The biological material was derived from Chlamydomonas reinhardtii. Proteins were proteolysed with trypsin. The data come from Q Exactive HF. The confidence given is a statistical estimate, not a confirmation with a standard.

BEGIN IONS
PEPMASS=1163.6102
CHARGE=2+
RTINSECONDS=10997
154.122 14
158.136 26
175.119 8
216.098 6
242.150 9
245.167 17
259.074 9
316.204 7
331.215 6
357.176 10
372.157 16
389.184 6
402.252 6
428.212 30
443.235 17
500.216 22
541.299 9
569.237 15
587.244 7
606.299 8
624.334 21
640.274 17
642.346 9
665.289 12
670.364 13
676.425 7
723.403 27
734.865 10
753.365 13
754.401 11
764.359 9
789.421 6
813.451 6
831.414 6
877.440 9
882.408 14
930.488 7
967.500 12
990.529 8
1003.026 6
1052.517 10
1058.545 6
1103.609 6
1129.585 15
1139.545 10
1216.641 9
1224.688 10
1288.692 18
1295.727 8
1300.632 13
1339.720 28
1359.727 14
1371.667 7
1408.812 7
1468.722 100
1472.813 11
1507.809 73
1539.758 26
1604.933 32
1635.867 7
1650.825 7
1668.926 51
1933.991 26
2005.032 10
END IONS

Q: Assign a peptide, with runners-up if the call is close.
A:
  (pyro)-QM(ox)LQSAPVLAGQLLLVDEVM(ox)R 0.99

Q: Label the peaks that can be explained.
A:
m/z 175.119: y1
m/z 242.150: int. LAG
m/z 259.074: b2
m/z 372.157: b3
m/z 389.184: int. M(ox)LQ
m/z 500.216: b4
m/z 569.237: b5-H2O
m/z 587.244: b5
m/z 640.274: b6-H2O
m/z 665.289: y5
m/z 764.359: y6
m/z 877.440: y7
m/z 967.500: b9
m/z 990.529: y8
m/z 1103.609: y9
m/z 1224.688: y11-CH4SO
m/z 1288.692: y11
m/z 1295.727: y12-CH4SO
m/z 1359.727: y12
m/z 1408.812: y13-CH4SO
m/z 1472.813: y13
m/z 1604.933: y15-CH4SO
m/z 1668.926: y15

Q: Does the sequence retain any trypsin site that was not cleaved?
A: None.

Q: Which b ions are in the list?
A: b2, b3, b4, b5 and b9.

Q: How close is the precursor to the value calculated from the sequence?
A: With a calculated m/z of 1163.6109, the error comes to -0.6 ppm.

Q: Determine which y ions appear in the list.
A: y1, y5, y6, y7, y8, y9, y11, y12, y13 and y15.